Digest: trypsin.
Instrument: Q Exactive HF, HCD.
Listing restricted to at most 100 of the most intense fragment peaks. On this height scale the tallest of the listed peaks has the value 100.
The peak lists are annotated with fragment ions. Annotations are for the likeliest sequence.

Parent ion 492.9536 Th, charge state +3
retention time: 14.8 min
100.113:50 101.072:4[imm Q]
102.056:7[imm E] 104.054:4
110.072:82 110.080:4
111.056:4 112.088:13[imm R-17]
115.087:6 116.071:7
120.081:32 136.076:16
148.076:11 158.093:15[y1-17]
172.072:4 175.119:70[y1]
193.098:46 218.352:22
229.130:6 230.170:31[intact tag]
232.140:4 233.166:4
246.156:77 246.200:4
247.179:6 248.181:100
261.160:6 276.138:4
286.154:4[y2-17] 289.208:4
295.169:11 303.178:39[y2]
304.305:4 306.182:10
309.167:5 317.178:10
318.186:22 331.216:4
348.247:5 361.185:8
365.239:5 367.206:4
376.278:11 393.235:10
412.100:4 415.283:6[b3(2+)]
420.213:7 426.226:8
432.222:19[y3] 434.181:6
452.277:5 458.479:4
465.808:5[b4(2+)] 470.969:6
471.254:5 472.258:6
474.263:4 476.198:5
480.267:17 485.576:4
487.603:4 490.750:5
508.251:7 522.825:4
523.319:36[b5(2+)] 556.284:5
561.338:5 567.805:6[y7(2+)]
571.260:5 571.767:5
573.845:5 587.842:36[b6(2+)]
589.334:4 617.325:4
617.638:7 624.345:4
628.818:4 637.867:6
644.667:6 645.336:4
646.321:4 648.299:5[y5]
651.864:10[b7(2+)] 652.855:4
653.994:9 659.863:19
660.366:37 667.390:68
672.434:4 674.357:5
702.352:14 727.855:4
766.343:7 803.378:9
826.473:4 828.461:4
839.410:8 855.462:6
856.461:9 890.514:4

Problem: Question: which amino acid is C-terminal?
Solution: R (arginine).

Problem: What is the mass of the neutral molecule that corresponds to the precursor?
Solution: It is 1475.839 Da, since (m/z − 1.00728) × 3 gives that value.

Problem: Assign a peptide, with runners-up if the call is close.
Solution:
- (tmt)-IK(tmt)ETDEQR, very high, 99%

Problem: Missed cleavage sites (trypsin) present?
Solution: 1, located after K2.